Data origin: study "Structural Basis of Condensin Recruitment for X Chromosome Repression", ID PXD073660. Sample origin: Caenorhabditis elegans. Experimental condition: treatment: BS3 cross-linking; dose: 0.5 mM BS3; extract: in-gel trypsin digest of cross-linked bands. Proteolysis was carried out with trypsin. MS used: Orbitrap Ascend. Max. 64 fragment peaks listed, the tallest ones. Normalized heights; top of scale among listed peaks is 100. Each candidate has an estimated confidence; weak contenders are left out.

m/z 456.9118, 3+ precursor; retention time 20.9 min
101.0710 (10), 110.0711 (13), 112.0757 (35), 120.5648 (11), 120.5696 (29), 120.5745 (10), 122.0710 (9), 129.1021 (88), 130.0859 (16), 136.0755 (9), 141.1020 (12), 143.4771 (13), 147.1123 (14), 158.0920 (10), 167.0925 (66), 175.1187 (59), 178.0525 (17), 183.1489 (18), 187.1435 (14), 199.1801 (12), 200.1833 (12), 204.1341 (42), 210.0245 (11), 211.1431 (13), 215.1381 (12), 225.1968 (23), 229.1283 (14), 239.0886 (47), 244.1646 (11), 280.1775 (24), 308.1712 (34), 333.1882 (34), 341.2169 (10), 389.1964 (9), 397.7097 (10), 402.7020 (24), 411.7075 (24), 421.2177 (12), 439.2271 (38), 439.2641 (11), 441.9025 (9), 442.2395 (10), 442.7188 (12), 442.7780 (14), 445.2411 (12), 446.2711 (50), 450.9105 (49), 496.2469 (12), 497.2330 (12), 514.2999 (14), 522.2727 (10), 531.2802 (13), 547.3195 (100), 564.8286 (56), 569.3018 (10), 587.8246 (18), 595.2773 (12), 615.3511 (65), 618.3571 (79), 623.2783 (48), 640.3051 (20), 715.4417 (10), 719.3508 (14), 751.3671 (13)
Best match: H[Carbamidomethyl]LEGEKATLSAR (fair, 70%) / [Carbamidomethyl]-HLEGEKATLSAR (speculative, 20%)
The doubt is over which residue is modified.
Source protein: Mitotic chromosome and X-chromosome-associated protein mix-1 (mix-1, Q09591); Position in protein: 431-442; Organism: Caenorhabditis elegans; Precursor neutral mass: 1367.714 Da
Ions assigned (best match):
110.0711 immonium H
158.0920 y1-NH3
167.0925 a1
175.1187 y1
187.1435 int(TL-CO)
215.1381 int(TL)
229.1283 y2-NH3
280.1775 a2
308.1712 b2
333.1882 y3
402.7020 b7-H2O(2+)
411.7075 b7(2+)
446.2711 y4
450.9105 p-H2O(3+)
522.2727 y10-H2O(2+)
531.2802 y10(2+)
547.3195 y5
587.8246 y11(2+)
618.3571 y6
623.2783 b5
751.3671 b6